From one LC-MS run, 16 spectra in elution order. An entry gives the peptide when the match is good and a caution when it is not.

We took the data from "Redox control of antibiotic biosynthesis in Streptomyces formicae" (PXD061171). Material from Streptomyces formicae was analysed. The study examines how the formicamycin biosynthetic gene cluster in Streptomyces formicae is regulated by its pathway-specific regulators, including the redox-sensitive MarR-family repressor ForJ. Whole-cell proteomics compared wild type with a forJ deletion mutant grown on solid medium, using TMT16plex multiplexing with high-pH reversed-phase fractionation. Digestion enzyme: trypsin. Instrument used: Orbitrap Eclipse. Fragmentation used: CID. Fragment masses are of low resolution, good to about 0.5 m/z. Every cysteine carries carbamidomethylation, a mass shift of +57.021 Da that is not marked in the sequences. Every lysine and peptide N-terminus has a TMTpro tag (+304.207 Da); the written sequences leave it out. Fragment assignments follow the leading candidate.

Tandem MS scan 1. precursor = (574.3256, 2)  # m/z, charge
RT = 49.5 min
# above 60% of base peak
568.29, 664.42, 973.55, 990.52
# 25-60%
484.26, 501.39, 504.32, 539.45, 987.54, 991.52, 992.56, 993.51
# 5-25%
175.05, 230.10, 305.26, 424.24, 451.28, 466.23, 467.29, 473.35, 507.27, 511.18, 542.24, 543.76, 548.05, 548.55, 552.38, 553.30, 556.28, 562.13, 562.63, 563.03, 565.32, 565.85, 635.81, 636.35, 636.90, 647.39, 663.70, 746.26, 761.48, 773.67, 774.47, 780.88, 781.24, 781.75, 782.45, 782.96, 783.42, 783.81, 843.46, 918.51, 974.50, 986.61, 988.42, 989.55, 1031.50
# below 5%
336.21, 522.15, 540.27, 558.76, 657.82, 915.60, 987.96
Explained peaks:
m/z 175.05: y1
m/z 466.23: y4-H2O
m/z 467.29: y4-NH3
m/z 473.35: a2
m/z 484.26: y4
m/z 501.39: b2
m/z 565.32: precursor-H2O²⁺
m/z 636.35: a3
m/z 647.39: y5
m/z 664.42: b3
m/z 746.26: y6
m/z 761.48: b4
m/z 973.55: b6
m/z 974.50: b6+i
Best candidate: PVYPPDR (near certain, 98%)
Molecular formula: C47[13C]7H83N11[15N]2O14
Calculated mass: 1146.6358 Da
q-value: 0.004

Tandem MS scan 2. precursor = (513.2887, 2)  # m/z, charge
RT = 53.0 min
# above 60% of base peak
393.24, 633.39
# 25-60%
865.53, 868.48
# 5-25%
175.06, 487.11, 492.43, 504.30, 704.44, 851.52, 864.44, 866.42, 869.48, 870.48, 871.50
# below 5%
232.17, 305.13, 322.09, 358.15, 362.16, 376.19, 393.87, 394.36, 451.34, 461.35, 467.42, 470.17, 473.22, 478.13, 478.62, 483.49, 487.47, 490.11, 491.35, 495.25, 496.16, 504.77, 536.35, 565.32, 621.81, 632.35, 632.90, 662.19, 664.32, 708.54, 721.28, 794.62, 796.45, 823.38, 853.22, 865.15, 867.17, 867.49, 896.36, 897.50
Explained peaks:
m/z 175.06: y1
m/z 305.13: y2-NH3
m/z 362.16: b1
m/z 393.24: y3
m/z 461.35: b2
m/z 504.30: precursor-H2O²⁺
m/z 565.32: y5
m/z 633.39: b4
m/z 704.44: b5
m/z 851.52: b6
Best candidate: GVGDAFR (near certain, 98%)
Molecular formula: C39[13C]7H73N11[15N]2O13
Calculated mass: 1024.5626 Da
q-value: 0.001

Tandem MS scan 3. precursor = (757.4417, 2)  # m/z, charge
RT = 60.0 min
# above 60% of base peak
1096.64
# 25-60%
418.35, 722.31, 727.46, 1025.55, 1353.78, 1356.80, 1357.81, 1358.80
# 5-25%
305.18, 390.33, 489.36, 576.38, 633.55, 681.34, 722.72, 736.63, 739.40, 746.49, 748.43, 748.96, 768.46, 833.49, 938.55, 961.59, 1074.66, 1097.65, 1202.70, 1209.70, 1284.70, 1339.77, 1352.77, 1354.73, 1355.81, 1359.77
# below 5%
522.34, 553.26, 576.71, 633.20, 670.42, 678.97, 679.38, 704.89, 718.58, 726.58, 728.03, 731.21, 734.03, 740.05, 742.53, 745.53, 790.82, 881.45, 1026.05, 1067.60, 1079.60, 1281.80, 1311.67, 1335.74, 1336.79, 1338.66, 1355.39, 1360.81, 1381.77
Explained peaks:
m/z 390.33: a1
m/z 418.35: b1
m/z 489.36: b2
m/z 553.26: y4
m/z 576.38: b3
m/z 633.55: b4
m/z 681.34: y6
m/z 718.58: a5
m/z 746.49: b5
m/z 748.43: precursor-H2O²⁺
m/z 768.46: y7
m/z 833.49: b6
m/z 881.45: y8
m/z 938.55: y9
m/z 961.59: b8
m/z 1025.55: y10
m/z 1074.66: b9
m/z 1079.60: y11-NH3
m/z 1096.64: y11
m/z 1097.65: y11+i
m/z 1202.70: b10
m/z 1339.77: b11
Best candidate: IASGISGAIQHR (near certain, 99%)
Molecular formula: C59[13C]7H113N19[15N]2O19
Calculated mass: 1512.8697 Da
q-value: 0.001

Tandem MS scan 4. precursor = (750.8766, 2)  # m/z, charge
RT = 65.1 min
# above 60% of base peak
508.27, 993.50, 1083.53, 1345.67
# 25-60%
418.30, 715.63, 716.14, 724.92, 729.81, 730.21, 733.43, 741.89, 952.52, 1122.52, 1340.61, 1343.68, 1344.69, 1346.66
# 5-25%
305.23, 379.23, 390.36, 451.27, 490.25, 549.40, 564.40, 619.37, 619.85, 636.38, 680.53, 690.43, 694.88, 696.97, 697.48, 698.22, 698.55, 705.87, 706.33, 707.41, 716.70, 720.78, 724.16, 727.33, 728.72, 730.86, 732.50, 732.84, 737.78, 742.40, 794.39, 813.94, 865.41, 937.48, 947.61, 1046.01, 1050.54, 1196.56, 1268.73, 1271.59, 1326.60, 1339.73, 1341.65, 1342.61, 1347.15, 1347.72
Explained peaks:
m/z 379.23: y3
m/z 390.36: a1
m/z 418.30: b1
m/z 490.25: y4-H2O
m/z 508.27: y4
m/z 549.40: b2
m/z 636.38: b3
m/z 707.41: b4
m/z 741.89: precursor-H2O²⁺
m/z 794.39: y8
m/z 865.41: y9
m/z 952.52: y10
m/z 993.50: b8
m/z 1083.53: y11
m/z 1122.52: b9
m/z 1326.60: b11
Best candidate: LMSAGGGDEFGR (near certain, 99%)
Molecular formula: C57[13C]7H102N16[15N]2O21S
Calculated mass: 1499.7363 Da
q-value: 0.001

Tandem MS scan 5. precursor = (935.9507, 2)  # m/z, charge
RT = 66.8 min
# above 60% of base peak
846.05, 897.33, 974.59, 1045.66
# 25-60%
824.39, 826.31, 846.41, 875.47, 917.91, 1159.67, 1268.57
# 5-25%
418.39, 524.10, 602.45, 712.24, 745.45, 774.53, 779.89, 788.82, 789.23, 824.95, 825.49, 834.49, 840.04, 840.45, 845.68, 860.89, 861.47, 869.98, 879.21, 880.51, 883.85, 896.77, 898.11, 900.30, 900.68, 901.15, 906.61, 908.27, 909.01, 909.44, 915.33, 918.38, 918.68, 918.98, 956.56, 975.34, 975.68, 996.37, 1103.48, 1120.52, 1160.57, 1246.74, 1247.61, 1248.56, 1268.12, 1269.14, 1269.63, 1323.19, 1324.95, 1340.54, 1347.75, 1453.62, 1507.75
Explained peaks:
m/z 418.39: b1
m/z 524.10: y4
m/z 602.45: b3
m/z 712.24: y6
m/z 774.53: b5
m/z 826.31: y7
m/z 875.47: b6
m/z 879.21: y8-H2O
m/z 897.33: y8
m/z 956.56: b7-H2O
m/z 974.59: b7
m/z 996.37: y9
m/z 1045.66: b8
m/z 1159.67: b9
m/z 1160.57: b9+i
m/z 1246.74: b10
m/z 1247.61: b10+i
m/z 1340.54: y13
m/z 1347.75: b11
m/z 1453.62: y14
m/z 1507.75: b12
Best candidate: LLADGTVANSTCCAN (near certain, 99%)
Molecular formula: C69[13C]7H128N20[15N]2O28S2
Calculated mass: 1869.8885 Da
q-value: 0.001

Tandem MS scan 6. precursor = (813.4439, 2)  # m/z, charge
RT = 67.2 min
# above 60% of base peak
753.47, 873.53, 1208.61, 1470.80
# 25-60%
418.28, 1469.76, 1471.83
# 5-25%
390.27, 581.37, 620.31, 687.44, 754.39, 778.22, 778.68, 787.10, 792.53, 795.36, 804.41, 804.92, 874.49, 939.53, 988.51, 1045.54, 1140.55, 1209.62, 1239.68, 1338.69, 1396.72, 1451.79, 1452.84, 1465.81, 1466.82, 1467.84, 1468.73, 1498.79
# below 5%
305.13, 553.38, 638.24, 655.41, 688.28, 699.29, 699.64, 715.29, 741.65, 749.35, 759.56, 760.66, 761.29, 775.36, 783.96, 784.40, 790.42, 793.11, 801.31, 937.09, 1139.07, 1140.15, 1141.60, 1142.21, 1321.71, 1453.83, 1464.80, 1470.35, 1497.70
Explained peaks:
m/z 390.27: a1
m/z 418.28: b1
m/z 553.38: a2
m/z 581.37: b2
m/z 620.31: b3-H2O
m/z 687.44: y6
m/z 688.28: y6+i
m/z 753.47: b4
m/z 754.39: b4+i
m/z 792.53: b5-H2O
m/z 804.41: precursor-H2O²⁺
m/z 873.53: y8
m/z 874.49: y8+i
m/z 939.53: b6
m/z 988.51: y9
m/z 1045.54: y10
m/z 1140.55: b8
m/z 1141.60: b8+i
m/z 1208.61: y11
m/z 1209.62: y11+i
m/z 1239.68: b9
m/z 1321.71: b10-NH3
m/z 1338.69: b10
m/z 1451.79: b11
m/z 1452.84: b11+i
Best candidate: LYGDGESNVVLR (near certain, 99%)
Molecular formula: C65[13C]7H117N17[15N]2O23
Calculated mass: 1624.8745 Da
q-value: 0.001

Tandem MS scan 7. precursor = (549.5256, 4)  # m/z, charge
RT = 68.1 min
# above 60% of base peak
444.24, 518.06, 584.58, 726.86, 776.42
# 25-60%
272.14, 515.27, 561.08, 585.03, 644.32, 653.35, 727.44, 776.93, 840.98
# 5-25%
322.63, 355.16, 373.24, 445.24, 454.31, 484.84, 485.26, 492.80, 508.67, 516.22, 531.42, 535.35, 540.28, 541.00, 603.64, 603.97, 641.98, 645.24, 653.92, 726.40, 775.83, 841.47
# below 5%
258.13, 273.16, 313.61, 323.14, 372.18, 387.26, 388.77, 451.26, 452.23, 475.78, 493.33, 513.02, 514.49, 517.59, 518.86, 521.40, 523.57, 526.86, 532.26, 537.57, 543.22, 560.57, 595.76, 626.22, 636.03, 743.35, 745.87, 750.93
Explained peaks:
m/z 272.14: y2
m/z 387.26: y3
m/z 444.24: y4
m/z 445.24: y4+i
m/z 451.26: a2
m/z 454.31: b6²⁺
m/z 515.27: y5
m/z 516.22: y5+i
m/z 644.32: y6
m/z 645.24: y6+i
m/z 653.35: b9²⁺
m/z 726.40: y7-NH3
m/z 726.86: b10²⁺
m/z 743.35: y7
m/z 776.42: b11²⁺
m/z 840.98: b12²⁺
Best candidate: SSANSRPWDFVEAGDPR (near certain, 99%)
Molecular formula: C89[13C]7H144N26[15N]2O31
Calculated mass: 2194.0728 Da
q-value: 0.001

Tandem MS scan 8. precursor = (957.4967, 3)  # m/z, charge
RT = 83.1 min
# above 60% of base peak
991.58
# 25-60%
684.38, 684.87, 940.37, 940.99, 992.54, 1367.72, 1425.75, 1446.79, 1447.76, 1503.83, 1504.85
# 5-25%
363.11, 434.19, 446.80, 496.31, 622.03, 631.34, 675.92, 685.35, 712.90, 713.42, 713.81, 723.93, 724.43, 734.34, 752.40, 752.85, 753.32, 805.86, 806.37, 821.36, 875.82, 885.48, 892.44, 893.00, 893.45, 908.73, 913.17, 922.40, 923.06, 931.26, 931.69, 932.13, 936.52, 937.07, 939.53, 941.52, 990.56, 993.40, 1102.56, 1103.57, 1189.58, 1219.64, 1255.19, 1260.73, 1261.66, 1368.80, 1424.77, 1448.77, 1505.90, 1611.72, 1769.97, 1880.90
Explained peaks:
m/z 363.11: y3
m/z 434.19: y4
m/z 446.80: y10²⁺ or b6²⁺
m/z 496.31: b7²⁺
m/z 684.38: y15²⁺
m/z 712.90: y16²⁺
m/z 723.93: b11²⁺
m/z 734.34: y8
m/z 752.40: b12²⁺
m/z 806.37: y17²⁺
m/z 821.36: y9
m/z 892.44: y10
m/z 931.69: y20-H2O²⁺
m/z 940.37: y20²⁺
m/z 991.58: b7
m/z 992.54: b7+i
m/z 1102.56: y12
m/z 1103.57: y12+i
m/z 1189.58: b9
m/z 1260.73: b10
m/z 1261.66: b10+i
m/z 1367.72: y15
m/z 1368.80: y15+i
m/z 1424.77: y16
m/z 1446.79: b11
m/z 1447.76: b11+i
m/z 1503.83: b12
m/z 1504.85: b12+i
Best candidate: FTGPQGVPTAWGPPAPIASGGN[+0.9840]AASTR (likely, 80%) / something else (long shot, 20%)

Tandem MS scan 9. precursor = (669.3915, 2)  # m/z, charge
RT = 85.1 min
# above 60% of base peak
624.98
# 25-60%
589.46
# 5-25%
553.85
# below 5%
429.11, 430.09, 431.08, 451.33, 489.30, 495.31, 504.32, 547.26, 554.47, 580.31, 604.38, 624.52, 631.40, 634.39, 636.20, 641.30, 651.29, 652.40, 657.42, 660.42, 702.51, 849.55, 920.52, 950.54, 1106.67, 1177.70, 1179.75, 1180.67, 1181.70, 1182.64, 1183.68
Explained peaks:
m/z 489.30: y6
m/z 504.32: a2
m/z 553.85: b8²⁺
m/z 631.40: b3
m/z 660.42: precursor-H2O²⁺
m/z 702.51: b4
m/z 849.55: b5
m/z 950.54: b6
m/z 1106.67: b8
m/z 1177.70: b9
Best candidate: NIVAFTGVAAA (very likely, 90%)
Molecular formula: C55[13C]7H101N13[15N]2O17
Calculated mass: 1336.7675 Da
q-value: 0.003

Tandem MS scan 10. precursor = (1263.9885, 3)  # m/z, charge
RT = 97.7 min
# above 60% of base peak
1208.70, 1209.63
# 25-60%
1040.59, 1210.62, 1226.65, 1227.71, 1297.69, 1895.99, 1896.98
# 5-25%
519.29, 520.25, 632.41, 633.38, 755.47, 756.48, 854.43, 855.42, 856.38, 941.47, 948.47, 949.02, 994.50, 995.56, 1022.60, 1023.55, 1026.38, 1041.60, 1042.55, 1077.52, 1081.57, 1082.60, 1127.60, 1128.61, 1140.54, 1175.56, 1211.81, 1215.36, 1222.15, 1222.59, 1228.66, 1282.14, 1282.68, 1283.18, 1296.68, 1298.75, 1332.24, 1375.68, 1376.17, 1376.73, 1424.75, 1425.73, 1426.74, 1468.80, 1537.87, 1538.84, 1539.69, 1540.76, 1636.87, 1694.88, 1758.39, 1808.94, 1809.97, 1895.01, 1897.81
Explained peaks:
m/z 755.47: b4
m/z 854.43: b5
m/z 855.42: b5+i
m/z 941.47: b6
m/z 948.47: y15²⁺ or b16²⁺
m/z 1022.60: b7-H2O
m/z 1023.55: b7-NH3
m/z 1040.59: b7 or y17²⁺
m/z 1077.52: b19²⁺
m/z 1082.60: y7
m/z 1127.60: b8
m/z 1128.61: b8+i
m/z 1208.70: b9-H2O
m/z 1209.63: b9-NH3
m/z 1210.62: y8
m/z 1211.81: y8+i
m/z 1226.65: b9
m/z 1227.71: b9+i
m/z 1282.68: y22²⁺
m/z 1297.69: y9
m/z 1298.75: y9+i
m/z 1332.24: y23²⁺
m/z 1376.17: y24²⁺
m/z 1425.73: y10
m/z 1426.74: y10+i
m/z 1468.80: y26²⁺
m/z 1538.84: y11
m/z 1539.69: y11+i
m/z 1694.88: y13
m/z 1808.94: y14
m/z 1809.97: y14+i
m/z 1895.01: b16
m/z 1895.99: y15
m/z 1896.98: y15+i
Best candidate: ATYDVSVSVPDGSQAISNGVLQSQSSKLGWT (very likely, 90%)
Molecular formula: C153[13C]14H267N39[15N]4O56
Calculated mass: 3788.9718 Da
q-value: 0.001

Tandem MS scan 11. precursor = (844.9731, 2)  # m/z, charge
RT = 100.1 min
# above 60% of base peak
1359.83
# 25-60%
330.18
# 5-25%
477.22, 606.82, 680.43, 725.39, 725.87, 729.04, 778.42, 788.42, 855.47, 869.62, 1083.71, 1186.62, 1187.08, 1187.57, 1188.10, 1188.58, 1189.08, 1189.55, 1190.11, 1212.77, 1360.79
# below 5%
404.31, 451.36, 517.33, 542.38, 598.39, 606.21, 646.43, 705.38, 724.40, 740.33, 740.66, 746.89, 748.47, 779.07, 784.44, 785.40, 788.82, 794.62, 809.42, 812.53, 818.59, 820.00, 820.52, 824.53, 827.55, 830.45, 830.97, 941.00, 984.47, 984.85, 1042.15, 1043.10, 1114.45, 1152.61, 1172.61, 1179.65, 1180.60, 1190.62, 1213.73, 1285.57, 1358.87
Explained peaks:
m/z 330.18: y3
m/z 404.31: b1
m/z 477.22: y4
m/z 517.33: b2
m/z 606.21: y5
m/z 705.38: y6
m/z 820.52: y7
m/z 869.62: b6
m/z 1083.71: b8
m/z 1172.61: y11
m/z 1212.77: b9
m/z 1213.73: b9+i
m/z 1359.83: b10
m/z 1360.79: b10+i
Best candidate: VIGPVVDVEFPVD (near certain, 99%)
Molecular formula: C73[13C]7H126N14[15N]2O23
Calculated mass: 1687.9357 Da
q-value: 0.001

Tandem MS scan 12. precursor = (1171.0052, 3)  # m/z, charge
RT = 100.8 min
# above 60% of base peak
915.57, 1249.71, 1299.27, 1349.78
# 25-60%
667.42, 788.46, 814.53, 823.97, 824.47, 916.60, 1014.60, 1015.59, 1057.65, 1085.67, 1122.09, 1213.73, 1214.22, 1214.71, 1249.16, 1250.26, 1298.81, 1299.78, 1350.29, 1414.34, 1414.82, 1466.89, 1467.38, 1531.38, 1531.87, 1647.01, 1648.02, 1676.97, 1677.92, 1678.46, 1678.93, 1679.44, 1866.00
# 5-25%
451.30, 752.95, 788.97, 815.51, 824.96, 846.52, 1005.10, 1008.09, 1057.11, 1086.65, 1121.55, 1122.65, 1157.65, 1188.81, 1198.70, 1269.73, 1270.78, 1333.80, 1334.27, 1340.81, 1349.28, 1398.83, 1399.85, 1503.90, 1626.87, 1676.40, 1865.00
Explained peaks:
m/z 451.30: y1
m/z 667.42: y3
m/z 752.95: b9²⁺
m/z 788.46: b10²⁺
m/z 814.53: y4
m/z 815.51: y4+i
m/z 823.97: b11²⁺
m/z 915.57: y5
m/z 916.60: y5+i
m/z 1014.60: y6
m/z 1015.59: y6+i
m/z 1057.11: b17²⁺
m/z 1085.67: y7
m/z 1086.65: y7+i
m/z 1122.09: b18²⁺
m/z 1157.65: b19²⁺
m/z 1188.81: b6-NH3
m/z 1198.70: y8
m/z 1213.73: b20²⁺
m/z 1249.71: b21²⁺
m/z 1269.73: y9
m/z 1298.81: b22²⁺
m/z 1349.28: b23²⁺
m/z 1398.83: y10
m/z 1647.01: b11
m/z 1648.02: b11+i
m/z 1865.00: y16
Best candidate: VKPNSAAVEAAPAAGAVEALAVTFSEK (near certain, 99%)
Molecular formula: C139[13C]21H263N33[15N]6O47
Calculated mass: 3509.9915 Da
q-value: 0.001

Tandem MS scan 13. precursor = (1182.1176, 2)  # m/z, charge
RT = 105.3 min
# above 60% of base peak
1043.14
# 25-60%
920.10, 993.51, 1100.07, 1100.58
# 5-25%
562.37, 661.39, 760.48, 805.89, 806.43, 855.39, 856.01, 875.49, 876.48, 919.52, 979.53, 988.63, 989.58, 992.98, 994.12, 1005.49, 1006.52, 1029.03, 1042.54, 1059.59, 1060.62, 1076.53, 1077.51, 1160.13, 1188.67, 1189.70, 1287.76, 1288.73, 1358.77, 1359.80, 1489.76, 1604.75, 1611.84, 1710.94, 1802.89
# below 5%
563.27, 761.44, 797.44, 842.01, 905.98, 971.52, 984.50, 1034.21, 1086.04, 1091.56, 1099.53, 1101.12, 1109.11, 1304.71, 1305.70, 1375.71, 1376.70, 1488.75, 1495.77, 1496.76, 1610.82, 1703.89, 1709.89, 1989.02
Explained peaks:
m/z 562.37: b3
m/z 563.27: b3+i
m/z 661.39: b4
m/z 760.48: b5
m/z 761.44: b5+i
m/z 805.89: b13²⁺
m/z 875.49: b6
m/z 876.48: b6+i
m/z 919.52: b15²⁺
m/z 971.52: b7-NH3
m/z 988.63: b7
m/z 989.58: b7+i
m/z 993.51: b16²⁺
m/z 1005.49: y8
m/z 1042.54: b17²⁺ or b8-NH3
m/z 1059.59: b8
m/z 1060.62: b8+i
m/z 1076.53: y9
m/z 1100.07: b18²⁺
m/z 1188.67: b9
m/z 1189.70: b9+i
m/z 1287.76: b10
m/z 1304.71: y11
m/z 1358.77: b11
m/z 1375.71: y12
m/z 1488.75: y13
m/z 1495.77: b12
m/z 1610.82: b13
m/z 1709.89: b14
Best candidate: AADVVDLAEVAHDVQFVNF (near certain, 99%)
Molecular formula: C101[13C]7H164N24[15N]2O33
Calculated mass: 2362.2130 Da
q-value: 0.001

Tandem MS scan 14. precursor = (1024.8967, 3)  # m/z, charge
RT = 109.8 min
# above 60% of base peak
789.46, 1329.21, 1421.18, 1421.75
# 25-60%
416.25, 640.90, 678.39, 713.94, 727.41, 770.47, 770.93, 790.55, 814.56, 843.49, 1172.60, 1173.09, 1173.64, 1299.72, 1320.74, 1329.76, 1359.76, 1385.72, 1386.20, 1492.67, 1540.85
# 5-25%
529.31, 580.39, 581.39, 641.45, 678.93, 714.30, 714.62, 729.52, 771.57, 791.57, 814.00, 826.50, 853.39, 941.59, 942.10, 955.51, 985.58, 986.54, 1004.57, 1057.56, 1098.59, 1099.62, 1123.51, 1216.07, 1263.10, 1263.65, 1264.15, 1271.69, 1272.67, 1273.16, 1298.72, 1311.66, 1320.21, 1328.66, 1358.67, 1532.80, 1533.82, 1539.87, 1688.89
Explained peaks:
m/z 416.25: y4
m/z 529.31: y5
m/z 678.39: b11²⁺
m/z 729.52: y7
m/z 770.93: b13²⁺
m/z 789.46: b5
m/z 790.55: b5+i
m/z 814.00: b14²⁺
m/z 826.50: y8-NH3
m/z 843.49: y8
m/z 941.59: b16-H2O²⁺
m/z 985.58: b7
m/z 986.54: b7+i
m/z 1057.56: y10
m/z 1098.59: b8
m/z 1099.62: b8+i
m/z 1172.60: y11
m/z 1216.07: b21²⁺
m/z 1263.10: y25²⁺ or b22-H2O²⁺
m/z 1298.72: b10
m/z 1329.21: b23²⁺
m/z 1358.67: y12
m/z 1385.72: b24²⁺
m/z 1421.18: b25²⁺
m/z 1532.80: y14
m/z 1539.87: b13
Best candidate: NEAGIPVITVGAISSWDDVNSLILAGR as its M+1 isotope (likely, 70%) / N[+0.9840]EAGIPVITVGAISSWDDVNSLILAGR (long shot, 25%)
The extra dalton could be deamidation or an isotope peak.

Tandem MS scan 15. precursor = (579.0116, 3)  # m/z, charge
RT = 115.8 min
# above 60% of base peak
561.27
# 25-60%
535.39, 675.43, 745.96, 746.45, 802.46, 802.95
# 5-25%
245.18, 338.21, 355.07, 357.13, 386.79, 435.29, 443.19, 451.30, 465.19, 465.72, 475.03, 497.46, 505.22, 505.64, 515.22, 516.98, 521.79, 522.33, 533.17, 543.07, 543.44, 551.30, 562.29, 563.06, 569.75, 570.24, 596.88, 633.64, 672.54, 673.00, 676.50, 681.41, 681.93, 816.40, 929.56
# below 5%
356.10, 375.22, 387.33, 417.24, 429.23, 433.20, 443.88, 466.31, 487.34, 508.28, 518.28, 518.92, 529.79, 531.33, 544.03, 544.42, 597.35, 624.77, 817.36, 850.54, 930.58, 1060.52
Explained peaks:
m/z 245.18: y2
m/z 386.79: b5²⁺
m/z 443.19: b6²⁺
m/z 505.22: b2
m/z 516.98: b7²⁺
m/z 672.54: b10-H2O²⁺
m/z 675.43: b4
m/z 676.50: b4+i
m/z 681.41: b10²⁺
m/z 745.96: b11²⁺
m/z 802.46: b12²⁺
m/z 850.54: y7
m/z 1060.52: y9
Best candidate: TVGLPLFESLEIL (very likely, 90%)
Molecular formula: C76[13C]7H136N14[15N]2O23
Calculated mass: 1734.0140 Da
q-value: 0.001

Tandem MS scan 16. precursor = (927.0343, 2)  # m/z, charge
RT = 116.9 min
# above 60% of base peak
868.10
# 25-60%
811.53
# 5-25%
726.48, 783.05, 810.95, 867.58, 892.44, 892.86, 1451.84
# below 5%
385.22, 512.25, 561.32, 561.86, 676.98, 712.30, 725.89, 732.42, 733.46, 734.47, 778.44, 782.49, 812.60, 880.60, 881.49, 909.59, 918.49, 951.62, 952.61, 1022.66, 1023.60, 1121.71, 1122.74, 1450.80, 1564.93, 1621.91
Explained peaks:
m/z 733.46: b4
m/z 734.47: b4+i
m/z 880.60: b5
m/z 951.62: b6
m/z 1022.66: b7
m/z 1121.71: b8
m/z 1450.80: b11
Best candidate: TITLFAAVDDVLGLT (very likely, 90%)
Molecular formula: C79[13C]7H142N16[15N]2O26
Calculated mass: 1852.0518 Da
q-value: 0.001